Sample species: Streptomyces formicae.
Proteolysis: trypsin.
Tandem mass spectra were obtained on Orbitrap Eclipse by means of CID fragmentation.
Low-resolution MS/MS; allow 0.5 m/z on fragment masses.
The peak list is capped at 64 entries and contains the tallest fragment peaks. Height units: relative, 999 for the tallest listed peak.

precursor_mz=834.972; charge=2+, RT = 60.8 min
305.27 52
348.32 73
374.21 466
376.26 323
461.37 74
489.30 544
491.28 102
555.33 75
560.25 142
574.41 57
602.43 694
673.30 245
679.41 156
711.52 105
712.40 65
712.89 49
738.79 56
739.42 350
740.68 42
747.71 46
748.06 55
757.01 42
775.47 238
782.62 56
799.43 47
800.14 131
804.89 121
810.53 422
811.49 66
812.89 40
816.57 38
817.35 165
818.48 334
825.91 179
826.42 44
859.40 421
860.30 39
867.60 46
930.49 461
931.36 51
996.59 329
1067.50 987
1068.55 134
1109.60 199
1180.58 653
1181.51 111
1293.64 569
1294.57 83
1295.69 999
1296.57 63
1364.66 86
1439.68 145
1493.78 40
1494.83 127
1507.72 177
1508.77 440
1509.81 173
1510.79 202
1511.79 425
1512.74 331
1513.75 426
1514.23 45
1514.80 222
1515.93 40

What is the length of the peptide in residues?
13 residues in total.

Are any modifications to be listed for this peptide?
Yes, the peptide bears a TMTpro tag on the N-terminus.

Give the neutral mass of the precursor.
It is 1667.929 Da, since (m/z − 1.00728) × 2 gives that value.

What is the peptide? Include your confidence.
1) (+304.21)-ALLHAGEIADQAR 99%

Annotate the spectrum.
| m/z | ion |
|---|---|
| 348.32 | a1 |
| 374.21 | y3 |
| 376.26 | b1 |
| 461.37 | a2 |
| 489.30 | b2 or y4 |
| 555.33 | b8++ |
| 560.25 | y5 |
| 574.41 | a3 |
| 602.43 | b3 |
| 673.30 | y6 |
| 711.52 | a4 |
| 739.42 | b4 |
| 748.06 | b12++ |
| 782.62 | a5 |
| 810.53 | b5 |
| 811.49 | b5 isotope |
| 825.91 | precursor-H2O++ |
| 859.40 | y8 |
| 860.30 | y8 isotope |
| 867.60 | b6 |
| 930.49 | y9 |
| 931.36 | y9 isotope |
| 996.59 | b7 |
| 1067.50 | y10 |
| 1068.55 | y10 isotope |
| 1109.60 | b8 |
| 1180.58 | y11 |
| 1181.51 | y11 isotope |
| 1293.64 | y12 |
| 1294.57 | y12 isotope |
| 1295.69 | b10 |
| 1296.57 | b10 isotope |
| 1494.83 | b12 |

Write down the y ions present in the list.
y3, y5, y6, y8, y9, y10, y11 and y12.

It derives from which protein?
Dihydrolipoyl dehydrogenase (KY5_2165, A0A291Q6R6), residues 56 to 68; it is shared, with other genes numbering 1.

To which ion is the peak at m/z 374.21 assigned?
m/z 374.21 corresponds to y3, i.e. the last 3 residues (QAR), charge 1+.